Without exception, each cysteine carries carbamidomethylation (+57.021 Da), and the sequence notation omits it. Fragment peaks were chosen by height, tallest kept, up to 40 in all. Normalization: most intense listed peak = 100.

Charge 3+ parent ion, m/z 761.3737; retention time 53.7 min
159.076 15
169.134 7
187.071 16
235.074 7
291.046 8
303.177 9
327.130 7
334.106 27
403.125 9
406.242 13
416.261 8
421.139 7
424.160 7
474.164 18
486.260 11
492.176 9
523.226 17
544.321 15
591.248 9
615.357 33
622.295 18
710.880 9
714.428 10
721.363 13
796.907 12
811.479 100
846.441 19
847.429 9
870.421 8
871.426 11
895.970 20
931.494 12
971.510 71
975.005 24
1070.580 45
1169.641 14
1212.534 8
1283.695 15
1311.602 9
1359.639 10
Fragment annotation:
  303.177 y3
  416.261 y4
  544.321 y5
  615.357 y6
  714.428 y7
  811.479 y8
  406.242 y8^2+
  971.510 y9
  486.260 y9^2+
  1070.580 y10
  1169.641 y11
  1283.695 y12
  710.880 y13^2+
  796.907 y15^2+
  846.441 y16^2+
  895.970 y17^2+
  931.494 y18^2+
  975.005 y19^2+
  187.071 b2
  334.106 b3
  421.139 b4
  492.176 b5
  591.248 b6
  1212.534 b12
  1311.602 b13
  403.125 b4-H2O
  474.164 b5-H2O
  159.076 a2
  235.074 internal M(ox)S
  424.160 internal GDHN
Matches:
  DAM(ox)SAVVGDHNVVCPVAQLAGR (confidence 0.99)
Elemental formula: C94H156N30O32S2
Calculated mass: 2281.0943 Da
Error: +2.2 ppm
Matched intensity: 84%
Bond coverage: 17 of 21
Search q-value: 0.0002
Organism: Mus musculus
Precursor neutral mass: 2281.099 Da
Residues whose order the peaks leave open: D1-A2, G8-D9, A20-R22

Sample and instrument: The material is from Mus musculus. Sample conditions: genotype: wild type; material: platelet releasate; treatment: thrombin 0.5 U/ml; time: 5 min; sex: male. Proteolytic enzyme: trypsin. Fragment spectra were generated by HCD and measured on Q Exactive HF.